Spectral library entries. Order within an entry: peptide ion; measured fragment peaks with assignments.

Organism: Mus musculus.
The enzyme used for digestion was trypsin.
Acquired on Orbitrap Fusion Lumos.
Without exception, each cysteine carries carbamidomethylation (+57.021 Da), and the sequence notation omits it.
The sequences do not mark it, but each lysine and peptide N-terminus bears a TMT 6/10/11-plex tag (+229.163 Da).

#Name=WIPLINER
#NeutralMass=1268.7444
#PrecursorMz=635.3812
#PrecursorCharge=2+
• 158.093 = 677 = y1-NH3
• 173.150 = 682
• 175.119 = 4619 = y1
• 175.157 = 428
• 176.160 = 902
• 183.150 = 1393 = IP-CO internal
• 186.153 = 459
• 188.160 = 759
• 211.145 = 2861 = IP internal
• 230.171 = 9999 = cleaved tag
• 244.093 = 703 = NE internal
• 248.181 = 1618
• 269.125 = 521
• 287.136 = 558 = y2-NH3
• 304.162 = 659 = y2
• 324.229 = 1090 = IPL internal
• 376.277 = 649
• 388.256 = 2546 = a1
• 401.179 = 1473 = y3-NH3
• 416.251 = 7280 = b1
• 418.205 = 541 = y3
• 438.272 = 727 = PLIN internal
• 501.340 = 1240 = a2
• 514.264 = 465 = y4-NH3
• 529.335 = 6557 = b2
• 531.290 = 626 = y4
• 567.315 = 748 = PLINE internal
• 644.375 = 419 = y5
• 681.395 = 513
• 711.478 = 829 = a4
• 724.401 = 1638 = y6-NH3
• 739.472 = 3283 = b4
• 741.427 = 6259 = y6
• 852.556 = 541 = b5
• 854.511 = 2108 = y7
• 1040.590 = 1333
• 1095.605 = 430
• 1111.627 = 2001
• 1112.628 = 3786
• 1115.636 = 2780
$$$$
ID confidence: 99%

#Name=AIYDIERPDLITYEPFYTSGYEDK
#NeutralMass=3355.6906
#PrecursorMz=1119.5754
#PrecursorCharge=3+
• 120.081 = 1202 = imm(F)
• 136.076 = 2612 = imm(Y)
• 176.160 = 564
• 186.153 = 879
• 188.160 = 1518
• 213.087 = 906 = PD internal
• 217.134 = 1561 = PF-CO internal
• 219.148 = 526
• 230.170 = 9999 = cleaved tag
• 245.129 = 1767 = PF internal
• 265.119 = 529 = TY internal
• 273.213 = 2184 = a1
• 293.114 = 542 = YE internal
• 301.208 = 4265 = b1
• 326.172 = 787 = PDL internal
• 376.276 = 5820 = y1
• 386.296 = 821 = a2
• 414.292 = 2505 = b2
• 491.231 = 629
• 491.303 = 1835 = y2
• 611.315 = 1221
• 620.345 = 1008 = y3
• 651.849 = 2595 = b9^2
• 692.382 = 3940 = b4
• 805.466 = 540 = b5
• 806.469 = 873
• 806.949 = 612 = b12-NH3^2
• 840.431 = 934 = y5
• 927.463 = 1160 = y6
• 934.508 = 815 = b6
• 948.517 = 740
• 961.510 = 733 = b14^2
• 962.012 = 1096 = b14^2 M+1
• 1028.510 = 1129 = y7
• 1074.587 = 781
• 1145.563 = 615
• 1192.575 = 524
• 1304.707 = 519
• 1436.698 = 818
• 1895.015 = 571
$$$$
ID confidence: 99%

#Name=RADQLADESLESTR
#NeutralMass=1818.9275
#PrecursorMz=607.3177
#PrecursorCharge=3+
• 158.093 = 592 = y1-NH3
• 173.129 = 371
• 175.119 = 1526 = y1
• 193.640 = 545 = b1^2
• 215.161 = 492
• 237.672 = 363
• 250.679 = 2196
• 259.141 = 531 = y2-NH3
• 286.672 = 9999 = b3^2
• 336.704 = 536
• 346.173 = 448 = y3-NH3
• 350.701 = 2434 = b4^2
• 363.200 = 1487 = y3
• 393.246 = 2042
• 407.244 = 983 = b5^2
• 428.765 = 435
• 442.762 = 763 = b6^2
• 492.242 = 1083 = y4
• 500.276 = 3969 = b7^2
• 550.800 = 378
• 555.310 = 1443 = b3-NH3
• 564.797 = 1343 = b8^2
• 572.337 = 1764 = b3
• 594.316 = 370
• 599.308 = 821 = b9-H2O^2
• 605.327 = 859 = y5
• 683.369 = 2173 = b4-NH3
• 692.359 = 2092 = y6
• 700.396 = 825 = b4
• 785.485 = 381
• 796.453 = 456 = b5-NH3
• 803.391 = 726 = y7-H2O
• 821.402 = 2309 = y7
• 831.910 = 359
• 936.428 = 1893 = y8
• 999.544 = 530 = b7
• 1007.466 = 1565 = y9
• 1120.550 = 367 = y10
• 1231.587 = 373 = y11-NH3
• 1248.608 = 520 = y11
$$$$
ID confidence: 99%

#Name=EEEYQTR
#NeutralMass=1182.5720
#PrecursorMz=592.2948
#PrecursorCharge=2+
• 136.076 = 5383 = imm(Y)
• 158.093 = 3311 = y1-NH3
• 175.119 = 7315 = y1
• 176.160 = 1011
• 188.160 = 929
• 230.171 = 6588 = cleaved tag
• 238.119 = 650
• 259.093 = 735 = EE internal
• 259.140 = 1495 = y2-NH3
• 276.167 = 909 = y2
• 292.130 = 934 = YQ internal
• 331.219 = 1933 = a1
• 359.213 = 2587 = b1
• 376.277 = 1942
• 460.260 = 726 = a2
• 488.256 = 3174 = b2
• 556.293 = 1058
• 567.289 = 2751 = y4
• 589.304 = 1850 = a3
• 613.315 = 1515
• 617.299 = 9999 = b3
• 656.358 = 1173
• 684.352 = 1058
• 696.332 = 1720 = y5
• 752.368 = 1804 = a4
• 780.362 = 3384 = b4
• 797.388 = 1005
• 825.374 = 2187 = y6
• 835.356 = 782
• 880.428 = 830 = a5
• 908.421 = 1531 = b5
• 954.419 = 948
• 1008.428 = 997
• 1011.442 = 958
• 1024.507 = 1283
• 1025.453 = 2846
• 1026.454 = 4728
• 1027.528 = 630
• 1028.462 = 3219
• 1029.461 = 3740
$$$$
ID confidence: 99%

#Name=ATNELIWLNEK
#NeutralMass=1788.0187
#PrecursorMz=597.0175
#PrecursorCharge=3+
• 120.081 = 239
• 132.081 = 647
• 136.076 = 216
• 141.103 = 245
• 159.092 = 7875 = imm(W)
• 170.061 = 363
• 187.087 = 339
• 200.144 = 222
• 230.171 = 2780 = cleaved tag
• 248.181 = 1170
• 255.150 = 651
• 272.177 = 950 = IW-CO internal
• 300.172 = 419 = IW internal
• 301.208 = 633 = b1
• 313.245 = 222
• 323.175 = 232
• 376.277 = 3095 = y1
• 402.256 = 481 = b2
• 487.309 = 532 = y2-H2O
• 505.320 = 1896 = y2
• 516.300 = 1719 = b3
• 529.299 = 634
• 587.818 = 309
• 602.336 = 915 = y3-NH3
• 617.347 = 1929 = a4
• 619.363 = 5449 = y3
• 630.332 = 613
• 638.342 = 620
• 644.341 = 240
• 645.342 = 9999 = b4
• 652.340 = 1141
• 715.421 = 457 = y4-NH3
• 730.432 = 1455 = a5
• 732.448 = 2403 = y4
• 758.427 = 8778 = b5
• 843.516 = 646 = a6
• 871.511 = 4255 = b6
• 901.501 = 327 = y5-NH3
• 918.527 = 1172 = y5
• 1057.590 = 220 = b7
$$$$
ID confidence: 99%